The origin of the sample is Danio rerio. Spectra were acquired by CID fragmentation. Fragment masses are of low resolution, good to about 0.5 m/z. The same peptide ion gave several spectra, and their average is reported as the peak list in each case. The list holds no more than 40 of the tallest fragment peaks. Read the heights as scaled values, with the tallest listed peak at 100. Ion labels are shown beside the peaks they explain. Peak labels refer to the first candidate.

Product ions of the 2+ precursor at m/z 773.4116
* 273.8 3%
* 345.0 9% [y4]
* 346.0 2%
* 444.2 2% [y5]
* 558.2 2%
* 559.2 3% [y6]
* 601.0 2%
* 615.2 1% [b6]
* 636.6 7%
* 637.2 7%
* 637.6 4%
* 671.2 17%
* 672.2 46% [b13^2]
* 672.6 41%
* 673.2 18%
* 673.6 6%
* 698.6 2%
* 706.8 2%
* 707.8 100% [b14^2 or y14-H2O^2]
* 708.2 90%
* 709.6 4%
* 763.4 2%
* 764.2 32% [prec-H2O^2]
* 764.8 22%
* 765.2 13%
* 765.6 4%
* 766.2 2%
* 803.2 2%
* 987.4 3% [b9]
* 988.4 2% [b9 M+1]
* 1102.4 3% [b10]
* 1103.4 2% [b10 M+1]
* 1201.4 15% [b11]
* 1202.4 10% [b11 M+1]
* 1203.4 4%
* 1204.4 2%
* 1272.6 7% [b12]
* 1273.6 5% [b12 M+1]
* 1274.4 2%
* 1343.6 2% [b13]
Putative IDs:
1. (+42.01)-AFAGILKDEDVAAAL (99%)
Elemental formula: C70H112N16O23 | Calculated mass: 1544.8086 Da | Matched intensity: 48% | Backbone bonds with an ion: 6 of 14 | Source protein: Parvalbumin-2 (pvalb2, Q9I8V0) | Species: Danio rerio